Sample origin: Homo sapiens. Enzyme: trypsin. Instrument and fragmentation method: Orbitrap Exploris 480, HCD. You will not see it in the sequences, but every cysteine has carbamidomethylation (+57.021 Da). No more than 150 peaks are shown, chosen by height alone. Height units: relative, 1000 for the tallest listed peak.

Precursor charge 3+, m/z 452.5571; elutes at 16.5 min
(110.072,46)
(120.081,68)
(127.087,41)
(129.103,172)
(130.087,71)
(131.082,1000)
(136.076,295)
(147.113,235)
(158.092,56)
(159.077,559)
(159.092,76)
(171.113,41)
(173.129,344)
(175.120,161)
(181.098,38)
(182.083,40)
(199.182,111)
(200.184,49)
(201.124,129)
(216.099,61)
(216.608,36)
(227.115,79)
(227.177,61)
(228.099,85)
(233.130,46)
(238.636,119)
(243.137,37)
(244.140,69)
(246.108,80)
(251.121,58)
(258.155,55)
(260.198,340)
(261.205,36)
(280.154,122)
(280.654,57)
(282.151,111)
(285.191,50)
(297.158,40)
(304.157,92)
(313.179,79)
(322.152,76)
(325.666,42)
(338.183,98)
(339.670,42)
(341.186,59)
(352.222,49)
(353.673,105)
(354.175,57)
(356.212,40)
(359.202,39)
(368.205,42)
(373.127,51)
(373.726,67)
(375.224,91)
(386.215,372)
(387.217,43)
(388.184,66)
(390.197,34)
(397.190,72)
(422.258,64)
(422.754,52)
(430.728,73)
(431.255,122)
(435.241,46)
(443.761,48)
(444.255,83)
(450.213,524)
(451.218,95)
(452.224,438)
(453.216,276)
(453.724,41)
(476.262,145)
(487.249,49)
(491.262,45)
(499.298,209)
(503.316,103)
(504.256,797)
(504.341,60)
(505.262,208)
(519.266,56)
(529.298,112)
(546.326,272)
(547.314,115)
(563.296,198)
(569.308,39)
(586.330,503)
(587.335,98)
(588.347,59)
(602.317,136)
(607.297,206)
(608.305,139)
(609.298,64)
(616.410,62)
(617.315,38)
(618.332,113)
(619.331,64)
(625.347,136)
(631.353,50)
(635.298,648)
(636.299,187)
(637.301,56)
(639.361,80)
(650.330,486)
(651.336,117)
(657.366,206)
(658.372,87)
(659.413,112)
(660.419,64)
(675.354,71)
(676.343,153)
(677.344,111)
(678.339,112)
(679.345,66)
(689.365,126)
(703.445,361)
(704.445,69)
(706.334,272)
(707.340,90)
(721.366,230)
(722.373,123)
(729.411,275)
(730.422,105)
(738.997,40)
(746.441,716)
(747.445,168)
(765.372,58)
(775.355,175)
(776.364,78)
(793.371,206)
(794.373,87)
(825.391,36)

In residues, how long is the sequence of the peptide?
Residues: 11.

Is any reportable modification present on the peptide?
Yes, it is modified: oxidation on M10.

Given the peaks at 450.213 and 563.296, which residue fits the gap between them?
The residue matching the gap of 113.083 is leucine or isoleucine (L/I), residue mass 113.084.

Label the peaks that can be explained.
175.12: y1 +R, 322.15: y2 +M[Oxidation], 450.21: y3 +Q, 563.30: y4 +L, 282.15: y4^2, 650.33: y5 +S, 325.67: y5^2, 721.37: y6 +A, 244.14: b2 +SR, 504.26: b4 +PY, 635.30: b5 +M, 706.33: b6 +A, 353.67: b6^2, 793.37: b7 +S, 397.19: b7^2, 158.09: y1-NH3, 258.16: y2-CH4SO, 386.22: y3-CH4SO, 499.30: y4-CH4SO, 586.33: y5-CH4SO, 657.37: y6-CH4SO, 227.12: b2-NH3, 775.36: b7-H2O, 388.18: b7-H2O^2, 476.26: a4, 607.30: a5, 678.34: a6, 765.37: a7, 136.08: imm(Y), 354.18: b6^2 iso1, 387.22: y3-CH4SO iso1, 451.22: y3 iso1, 505.26: b4 iso1, 587.34: y5-CH4SO iso1, 608.31: a5 iso1, 636.30: b5 iso1, 637.30: b5 iso2, 651.34: y5 iso1, 658.37: y6-CH4SO iso1, 679.35: a6 iso1, 707.34: b6 iso1, 722.37: y6 iso1, 776.36: b7-H2O iso1, 794.37: b7 iso1

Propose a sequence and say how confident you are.
SRPYMASLQM[Oxidation]R
Probability: 99%

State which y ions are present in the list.
y1, y2, y3, y4, y5 and y6.

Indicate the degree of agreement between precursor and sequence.
Calculated m/z 452.5568 implies an error of +0.7 ppm.

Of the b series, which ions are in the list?
b2, b4, b5, b6 and b7.